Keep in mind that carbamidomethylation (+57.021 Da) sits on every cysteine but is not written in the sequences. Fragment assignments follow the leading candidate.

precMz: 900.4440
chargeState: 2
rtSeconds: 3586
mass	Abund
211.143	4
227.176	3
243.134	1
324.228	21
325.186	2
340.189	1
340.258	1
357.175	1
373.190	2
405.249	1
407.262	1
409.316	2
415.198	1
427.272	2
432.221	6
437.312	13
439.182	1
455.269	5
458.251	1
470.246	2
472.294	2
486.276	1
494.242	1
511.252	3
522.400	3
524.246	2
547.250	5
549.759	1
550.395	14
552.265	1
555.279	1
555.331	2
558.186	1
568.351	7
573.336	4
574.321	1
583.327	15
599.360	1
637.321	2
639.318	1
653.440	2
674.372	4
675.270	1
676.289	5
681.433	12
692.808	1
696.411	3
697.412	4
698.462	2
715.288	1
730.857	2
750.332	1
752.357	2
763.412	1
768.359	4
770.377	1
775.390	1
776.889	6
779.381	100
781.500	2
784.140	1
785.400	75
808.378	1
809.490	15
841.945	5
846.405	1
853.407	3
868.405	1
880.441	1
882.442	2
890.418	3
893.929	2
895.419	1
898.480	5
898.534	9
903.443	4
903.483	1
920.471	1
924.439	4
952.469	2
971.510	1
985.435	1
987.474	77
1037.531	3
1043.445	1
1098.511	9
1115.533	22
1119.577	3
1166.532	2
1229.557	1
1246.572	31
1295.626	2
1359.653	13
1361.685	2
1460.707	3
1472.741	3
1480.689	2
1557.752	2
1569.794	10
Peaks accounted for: 243.13 [b2], 340.19 [b3], 555.33 [y5-H2O], 573.34 [y5], 730.86 [y13++], 770.38 [y14-H2O++], 779.38 [y14++], 1119.58 [y10], 1460.71 [y13], 1557.75 [y14]
Interpretation: LEPPEDGNFLDGLEVR (90%)
Theoretical neutral mass: 1798.8737 Da | Error: -0.2 ppm | Intensity explained: 19% | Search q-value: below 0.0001

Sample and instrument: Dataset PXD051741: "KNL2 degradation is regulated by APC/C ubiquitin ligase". Sampled organism(s): Arabidopsis thaliana. Sample details: extract: IgG bead affinity purification, in-gel tryptic digest. The proteins underwent trypsin digestion. The measurements were made on maXis.